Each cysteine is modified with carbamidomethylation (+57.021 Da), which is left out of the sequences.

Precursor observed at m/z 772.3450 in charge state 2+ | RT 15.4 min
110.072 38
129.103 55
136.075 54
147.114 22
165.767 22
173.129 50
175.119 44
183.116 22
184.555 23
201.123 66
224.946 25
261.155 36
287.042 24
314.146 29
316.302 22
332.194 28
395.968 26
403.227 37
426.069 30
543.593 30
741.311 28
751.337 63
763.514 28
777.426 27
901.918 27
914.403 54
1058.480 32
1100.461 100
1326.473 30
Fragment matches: y1-H2O 129.103, Y immonium 136.075, y1 147.114, a2 173.129, b2-H2O 183.116, b2 201.123, y2 261.155, y3 332.194, y4 403.227, y7 751.337, y8 914.403, y10 1100.461
Candidate sequences:
1. LSDQGEYSCTAANK | 90%
Mods: only the fixed ones
Molecular formula: C62H98N18O26S
Intensity explained: 55%
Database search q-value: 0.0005
Precursor neutral mass: 1542.675 Da
Order not shown by the fragments: L1-S2, D3-Q4, G5-E6, S8-T10

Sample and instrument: Protein digestion was performed with trypsin. The peptide ions were fragmented by HCD.